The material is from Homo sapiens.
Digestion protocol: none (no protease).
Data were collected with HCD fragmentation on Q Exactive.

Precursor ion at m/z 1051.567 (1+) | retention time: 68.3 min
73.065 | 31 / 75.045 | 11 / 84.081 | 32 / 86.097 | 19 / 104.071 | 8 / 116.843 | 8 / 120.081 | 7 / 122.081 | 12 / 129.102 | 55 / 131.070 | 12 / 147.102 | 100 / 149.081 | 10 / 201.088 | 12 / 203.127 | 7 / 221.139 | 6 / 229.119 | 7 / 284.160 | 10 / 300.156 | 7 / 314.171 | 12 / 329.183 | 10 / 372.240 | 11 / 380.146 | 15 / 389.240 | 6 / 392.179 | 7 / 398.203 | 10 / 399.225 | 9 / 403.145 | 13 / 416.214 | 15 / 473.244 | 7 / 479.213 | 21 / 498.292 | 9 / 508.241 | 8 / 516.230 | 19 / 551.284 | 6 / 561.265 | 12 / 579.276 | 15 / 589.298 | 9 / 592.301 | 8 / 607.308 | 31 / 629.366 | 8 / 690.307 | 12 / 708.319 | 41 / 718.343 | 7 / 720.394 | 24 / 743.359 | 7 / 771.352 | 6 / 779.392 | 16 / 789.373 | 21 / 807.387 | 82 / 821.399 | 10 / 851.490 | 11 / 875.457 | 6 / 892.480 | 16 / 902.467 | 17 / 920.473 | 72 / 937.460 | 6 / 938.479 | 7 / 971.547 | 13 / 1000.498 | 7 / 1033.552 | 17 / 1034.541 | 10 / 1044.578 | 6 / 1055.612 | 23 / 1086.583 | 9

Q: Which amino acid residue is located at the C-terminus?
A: L/I, leucine or isoleucine.

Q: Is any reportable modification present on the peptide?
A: No modification to report.

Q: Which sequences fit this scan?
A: AEKSYEVLL, 0.99

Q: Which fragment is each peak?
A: b7 807.387, b8 920.473, b6 708.319, Imm-K-NH3 84.081, b7-H2O 789.373, int SYEV 479.213, Imm-L/I 86.097, prec-H2O 1033.552, b8-H2O 902.467, a8 892.480, a7 779.392, int SYE 380.146, b5 579.276, b4 416.214, b2 201.088, b5-H2O 561.265, b6-H2O 690.307, y7 851.490, b3 329.183, prec-NH3 1034.541, b4-H2O 398.203, int EKSY 508.241, int YEV 392.179, a5 551.284

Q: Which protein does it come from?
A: E3 ubiquitin-protein ligase UBR3 (UBR3, Q6ZT12), residues 1600 to 1608.